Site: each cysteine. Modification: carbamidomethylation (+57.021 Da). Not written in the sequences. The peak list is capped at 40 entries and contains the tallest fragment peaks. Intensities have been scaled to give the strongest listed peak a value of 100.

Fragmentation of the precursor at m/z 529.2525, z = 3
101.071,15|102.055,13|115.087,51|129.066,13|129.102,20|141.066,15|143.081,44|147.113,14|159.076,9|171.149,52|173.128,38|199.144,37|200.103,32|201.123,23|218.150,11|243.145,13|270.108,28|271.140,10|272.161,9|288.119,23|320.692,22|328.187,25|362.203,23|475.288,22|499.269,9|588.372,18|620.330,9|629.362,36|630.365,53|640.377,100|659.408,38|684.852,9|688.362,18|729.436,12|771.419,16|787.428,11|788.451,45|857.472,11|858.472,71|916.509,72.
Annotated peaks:
- 147.113: y1
- 218.150: y2
- 620.330: y11 2+
- 684.852: y12 2+
- 129.102: y1-H2O
- 201.123: y2-NH3
- 102.055: immonium E
Possible peptides:
- GCEGCINHDILVAK [0.90]
Formula: C65H108N20O22S2
Explained intensity: 9%
Cleavages seen: 4 of 13
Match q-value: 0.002
Neutral mass: 1584.736 Da
Order not shown by the fragments: G1-C2, G4-V12

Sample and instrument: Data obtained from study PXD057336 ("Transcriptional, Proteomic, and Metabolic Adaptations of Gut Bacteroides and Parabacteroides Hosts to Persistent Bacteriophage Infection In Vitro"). Digestion protease: trypsin. Acquired on Orbitrap Exploris 480 with HCD.